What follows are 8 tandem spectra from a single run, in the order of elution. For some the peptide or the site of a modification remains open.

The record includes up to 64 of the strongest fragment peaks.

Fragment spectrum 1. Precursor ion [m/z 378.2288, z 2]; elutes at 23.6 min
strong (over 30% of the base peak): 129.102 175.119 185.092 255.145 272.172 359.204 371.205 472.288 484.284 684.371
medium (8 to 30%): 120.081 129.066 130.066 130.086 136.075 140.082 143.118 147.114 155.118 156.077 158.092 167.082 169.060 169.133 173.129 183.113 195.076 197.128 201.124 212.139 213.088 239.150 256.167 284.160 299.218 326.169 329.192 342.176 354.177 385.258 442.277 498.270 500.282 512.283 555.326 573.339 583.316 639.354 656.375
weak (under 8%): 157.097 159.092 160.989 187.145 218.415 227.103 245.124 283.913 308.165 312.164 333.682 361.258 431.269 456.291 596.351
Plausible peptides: {"QKGGIPR": "very low, 30%", "QKGGLPR": "very low, 30%"}
Leucine and isoleucine cannot be told apart here.
Explained peaks (top candidate): y1 (175.119), y2 (272.172), y3 (385.258), y4 (442.277), b4 (371.205), b5 (484.284), y1-NH3 (158.092), y2-NH3 (255.145), b2-H2O (239.150), b4-NH3 (354.177), a5 (456.291)

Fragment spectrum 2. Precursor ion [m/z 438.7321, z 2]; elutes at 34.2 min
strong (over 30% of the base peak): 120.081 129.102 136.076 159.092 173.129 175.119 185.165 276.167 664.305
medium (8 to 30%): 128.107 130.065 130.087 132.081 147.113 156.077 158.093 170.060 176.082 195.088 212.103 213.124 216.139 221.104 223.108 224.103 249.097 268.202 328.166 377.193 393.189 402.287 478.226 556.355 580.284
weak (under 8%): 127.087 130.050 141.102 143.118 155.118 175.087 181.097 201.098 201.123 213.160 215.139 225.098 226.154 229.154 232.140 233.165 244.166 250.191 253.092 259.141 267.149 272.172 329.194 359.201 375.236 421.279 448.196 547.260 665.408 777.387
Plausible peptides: {"VIWSDTR": "moderate, 80%"}
Explained peaks: y1 (175.119), y2 (276.167), y4 (478.226), y5 (664.305), y6 (777.387), b2 (213.160), y1-NH3 (158.093), y2-NH3 (259.141), a2 (185.165), W immonium (159.092)

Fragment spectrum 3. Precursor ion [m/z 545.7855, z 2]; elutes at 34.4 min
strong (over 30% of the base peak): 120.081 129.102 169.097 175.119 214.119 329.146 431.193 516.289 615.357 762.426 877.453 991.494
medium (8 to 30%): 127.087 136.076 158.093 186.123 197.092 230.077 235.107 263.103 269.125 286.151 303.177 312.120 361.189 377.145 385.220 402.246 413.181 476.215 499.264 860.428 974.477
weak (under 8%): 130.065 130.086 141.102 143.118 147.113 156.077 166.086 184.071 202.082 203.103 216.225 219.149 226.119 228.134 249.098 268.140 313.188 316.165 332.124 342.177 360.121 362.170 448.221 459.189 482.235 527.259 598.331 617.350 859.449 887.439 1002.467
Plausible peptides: {"VNDFVNVQR": "very high, 99%"}
Explained peaks: y1 (175.119), y2 (303.177), y3 (402.246), y4 (516.289), y5 (615.357), y6 (762.426), y7 (877.453), y8 (991.494), b2 (214.119), b3 (329.146), b4 (476.215), y1-NH3 (158.093), y2-NH3 (286.151), y3-NH3 (385.220), y4-NH3 (499.264), y5-NH3 (598.331), y7-H2O (859.449), y7-NH3 (860.428), y8-NH3 (974.477), b2-NH3 (197.092), b3-NH3 (312.120), b4-NH3 (459.189), a2 (186.123), a4 (448.221), ND-CO internal (202.082), VQ internal (228.134), ND internal (230.077), DF-CO internal (235.107), DF internal (263.103), VNV internal (313.188), NVQ internal (342.177), FVN internal (361.189), DFV internal (362.170), NDF internal (377.145), F immonium (120.081)

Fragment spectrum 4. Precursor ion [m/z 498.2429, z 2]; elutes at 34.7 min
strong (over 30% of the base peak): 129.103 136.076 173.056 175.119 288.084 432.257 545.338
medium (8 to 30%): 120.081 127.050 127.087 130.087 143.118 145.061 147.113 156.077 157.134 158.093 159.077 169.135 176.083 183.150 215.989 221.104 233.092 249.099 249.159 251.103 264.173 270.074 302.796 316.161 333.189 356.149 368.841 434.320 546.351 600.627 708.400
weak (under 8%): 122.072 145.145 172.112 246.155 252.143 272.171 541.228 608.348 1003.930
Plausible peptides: {"DGDYLVSAR": "very high, 99%"}
Explained peaks: y1 (175.119), y2 (246.155), y3 (333.189), y4 (432.257), y5 (545.338), y6 (708.400), b2 (173.056), b3 (288.084), y1-NH3 (158.093), y3-NH3 (316.161), b3-H2O (270.074), a2 (145.061), SA internal (159.077), Y immonium (136.076)

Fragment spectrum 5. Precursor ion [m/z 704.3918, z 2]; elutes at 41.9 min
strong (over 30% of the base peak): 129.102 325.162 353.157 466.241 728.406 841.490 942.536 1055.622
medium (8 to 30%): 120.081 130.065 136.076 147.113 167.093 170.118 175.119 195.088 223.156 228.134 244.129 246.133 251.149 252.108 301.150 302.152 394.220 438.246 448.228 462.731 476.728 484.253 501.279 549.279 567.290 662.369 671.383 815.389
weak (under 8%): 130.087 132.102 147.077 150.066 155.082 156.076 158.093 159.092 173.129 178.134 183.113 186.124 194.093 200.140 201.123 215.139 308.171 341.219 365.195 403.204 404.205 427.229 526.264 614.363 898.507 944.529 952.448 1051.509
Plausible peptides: {"TGGHLTIGGLGPTAR": "very high, 99%"}
Explained peaks: y1 (175.119), y5 (501.279), y6 (614.363), y7 (671.383), y8 (728.406), y9 (841.490), y10 (942.536), y11 (1055.622), b4 (353.157), b5 (466.241), b6 (567.290), y1-NH3 (158.093), y4-NH3 (427.229), y5-NH3 (484.253), b5-H2O (448.228), b6-H2O (549.279), b7-H2O (662.369), a4 (325.162), a5 (438.246), GP internal (155.082), GH-CO internal (167.093), GH internal (195.088), LT internal (215.139), HL-CO internal (223.156), IGG internal (228.134), HL internal (251.149), GGH internal (252.108), GHL internal (308.171), IGGL internal (341.219), GGHL internal (365.195)

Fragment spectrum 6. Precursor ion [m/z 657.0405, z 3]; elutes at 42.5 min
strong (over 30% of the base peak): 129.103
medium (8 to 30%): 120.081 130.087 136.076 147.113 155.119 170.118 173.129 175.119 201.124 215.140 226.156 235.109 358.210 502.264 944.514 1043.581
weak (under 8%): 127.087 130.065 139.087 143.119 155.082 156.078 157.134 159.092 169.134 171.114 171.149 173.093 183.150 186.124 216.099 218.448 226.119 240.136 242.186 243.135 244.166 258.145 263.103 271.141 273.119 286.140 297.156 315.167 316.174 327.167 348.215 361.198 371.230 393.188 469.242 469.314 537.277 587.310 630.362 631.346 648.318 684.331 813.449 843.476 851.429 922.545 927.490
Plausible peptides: {"IKELATNGVVTNVKGSPNK": "very high, 98%"}
Explained peaks: y1 (147.113), y3 (358.210), y5 (502.264), y6 (630.362), y8 (843.476), y9 (944.514), y10 (1043.581), b2 (242.186), b3 (371.230), y1-H2O (129.103), y1-NH3 (130.087), y9-NH3 (927.490)

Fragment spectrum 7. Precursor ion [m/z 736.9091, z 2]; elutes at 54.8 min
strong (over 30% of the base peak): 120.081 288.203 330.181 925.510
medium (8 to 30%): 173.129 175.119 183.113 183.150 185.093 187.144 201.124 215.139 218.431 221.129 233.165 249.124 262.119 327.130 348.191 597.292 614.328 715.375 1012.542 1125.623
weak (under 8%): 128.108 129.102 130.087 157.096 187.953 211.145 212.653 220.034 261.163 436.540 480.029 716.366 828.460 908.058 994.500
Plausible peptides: {"VTFLSPITPNDLR": "very high, 99%"}
Explained peaks: y1 (175.119), y2 (288.203), y5 (614.328), y6 (715.375), y7 (828.460), y8 (925.510), y9 (1012.542), y10 (1125.623), b2 (201.124), b3 (348.191), y5-NH3 (597.292), b2-H2O (183.113), b3-H2O (330.181), a2 (173.129), SP-CO internal (157.096), PI-CO internal (183.150), SP internal (185.093), IT-CO internal (187.144), PI internal (211.145), IT internal (215.139), TF-CO internal (221.129), TF internal (249.124), PND internal (327.130), F immonium (120.081)

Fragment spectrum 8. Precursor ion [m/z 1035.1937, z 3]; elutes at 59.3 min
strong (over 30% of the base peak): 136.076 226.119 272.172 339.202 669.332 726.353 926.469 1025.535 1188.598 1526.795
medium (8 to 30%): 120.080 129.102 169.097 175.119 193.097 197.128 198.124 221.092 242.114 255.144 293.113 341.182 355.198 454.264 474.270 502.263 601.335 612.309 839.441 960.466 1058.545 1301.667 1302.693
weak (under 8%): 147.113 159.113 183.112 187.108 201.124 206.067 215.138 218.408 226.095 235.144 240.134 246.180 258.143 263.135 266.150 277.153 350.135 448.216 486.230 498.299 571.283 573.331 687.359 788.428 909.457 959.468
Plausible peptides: {"VSATITNTGNVAGYEVPQLYVSLGGPNEPR": "very high, 99%"}
Explained peaks: y1 (175.119), y2 (272.172), y5 (612.309), y6 (669.332), y7 (726.353), y8 (839.441), y9 (926.469), y10 (1025.535), y11 (1188.598), y14 (1526.795), b2 (187.108), b3 (258.143), b6 (573.331), b7 (687.359), b10 (959.468), b11 (1058.545), y2-NH3 (255.144), b2-H2O (169.097), b3-H2O (240.134), b4-H2O (341.182), b5-H2O (454.264), a2 (159.113), SL-H2O internal (183.112), GY-CO internal (193.097), VP internal (197.128), PQ-CO internal (198.124), SL internal (201.124), TI internal (215.138), GY internal (221.092), PQ internal (226.119), LY internal (277.153), YE internal (293.113), PQL internal (339.202), GYE internal (350.135), PQLY internal (502.263), PQLYV internal (601.335), Y immonium (136.076)

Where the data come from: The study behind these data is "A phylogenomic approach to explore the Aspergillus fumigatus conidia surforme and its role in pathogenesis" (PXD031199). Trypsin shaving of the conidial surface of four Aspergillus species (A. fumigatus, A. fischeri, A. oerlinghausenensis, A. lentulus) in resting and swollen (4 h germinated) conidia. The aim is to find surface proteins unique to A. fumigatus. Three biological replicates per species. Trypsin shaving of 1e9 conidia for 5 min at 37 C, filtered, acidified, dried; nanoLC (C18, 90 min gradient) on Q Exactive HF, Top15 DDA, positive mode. Sample conditions: material: conidial surface peptides (trypsin shaving); medium: potato dextrose agar. Protease used: trypsin. Acquisition instrument: Q Exactive HF.